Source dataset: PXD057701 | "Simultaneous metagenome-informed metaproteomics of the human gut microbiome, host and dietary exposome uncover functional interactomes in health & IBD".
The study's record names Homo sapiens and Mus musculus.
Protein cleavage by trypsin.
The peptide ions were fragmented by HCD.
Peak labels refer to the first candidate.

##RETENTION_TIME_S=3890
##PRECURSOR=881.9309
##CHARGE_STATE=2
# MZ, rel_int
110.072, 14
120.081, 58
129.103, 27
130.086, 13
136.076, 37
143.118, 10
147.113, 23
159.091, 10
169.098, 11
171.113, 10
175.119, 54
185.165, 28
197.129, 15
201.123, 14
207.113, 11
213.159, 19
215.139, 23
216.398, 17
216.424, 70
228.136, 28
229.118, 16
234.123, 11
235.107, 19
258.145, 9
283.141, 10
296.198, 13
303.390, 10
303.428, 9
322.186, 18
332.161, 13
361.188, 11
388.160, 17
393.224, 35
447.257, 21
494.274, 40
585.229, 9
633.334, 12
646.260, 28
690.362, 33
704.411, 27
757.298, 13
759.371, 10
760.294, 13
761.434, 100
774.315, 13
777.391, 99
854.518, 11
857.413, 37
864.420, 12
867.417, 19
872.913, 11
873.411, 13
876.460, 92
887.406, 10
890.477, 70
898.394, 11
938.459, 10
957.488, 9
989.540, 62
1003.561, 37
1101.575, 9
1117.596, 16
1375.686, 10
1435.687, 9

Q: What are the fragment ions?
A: {"y1": 175.119, "y2": 322.186, "y3": 393.224, "y4": 494.274, "y6": 704.411, "y7": 761.434, "y8": 876.460, "y9": 989.540, "y10": 1117.596, "y13": 1375.686, "b2": 235.107, "b3": 388.160, "b6": 646.260, "b7": 774.315, "b8": 887.406, "b7-17": 757.298, "a2": 207.113, "prec-18^2": 872.913, "prec-17^2": 873.411, "int. IT-18": 197.129, "int. LD-28": 201.123, "int. IT": 215.139, "int. LD": 229.118, "imm. H": 110.072, "imm. F": 120.081}

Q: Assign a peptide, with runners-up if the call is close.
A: {"FSH(ox)SGNQLDGPITAFR": "90%"}

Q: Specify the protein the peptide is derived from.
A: Zymogen granule membrane protein 16 (Zg16, Q8K0C5, Mus musculus), residues 38 to 53.